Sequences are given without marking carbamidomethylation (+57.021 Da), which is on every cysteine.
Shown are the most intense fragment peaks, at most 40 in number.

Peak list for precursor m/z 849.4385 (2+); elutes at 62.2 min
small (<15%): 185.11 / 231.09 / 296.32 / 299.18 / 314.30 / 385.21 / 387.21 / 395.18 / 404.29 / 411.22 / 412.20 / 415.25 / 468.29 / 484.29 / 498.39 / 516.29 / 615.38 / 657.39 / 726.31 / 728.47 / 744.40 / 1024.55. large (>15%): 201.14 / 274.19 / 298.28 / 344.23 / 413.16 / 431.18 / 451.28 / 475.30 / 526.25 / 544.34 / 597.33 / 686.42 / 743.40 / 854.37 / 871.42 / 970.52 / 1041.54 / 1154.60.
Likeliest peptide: DDLSLIAVQGPNAQEK
Reliability: almost certain, 99%
Competing matches: none close
Modifications: none; Elemental formula: C72H120N20O27; Share of listed intensity explained: 65%; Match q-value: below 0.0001; Residues whose order the peaks leave open: P11-N12, Q14-K16
Peak identities: 404.29 y3, 475.30 y4, 686.42 y6, 743.40 y7, 871.42 y8, 970.52 y9, 1041.54 y10, 1154.60 y11, 231.09 b2, 344.23 b3, 431.18 b4, 544.34 b5, 657.39 b6, 728.47 b7, 387.21 y3-NH3, 726.31 y7-NH3, 1024.55 y10-NH3, 413.16 b4-H2O, 526.25 b5-H2O, 516.29 a5, 744.40 y7 M+1

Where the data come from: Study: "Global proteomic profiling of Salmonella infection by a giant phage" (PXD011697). Sample details: organism: Salmonella enterica serovar Typhimurium; material: cells; medium: M9CA medium with glucose. Digestion of the proteins employed trypsin. Measured on Orbitrap Fusion Lumos. Low-resolution MS/MS; allow 0.5 m/z on fragment masses.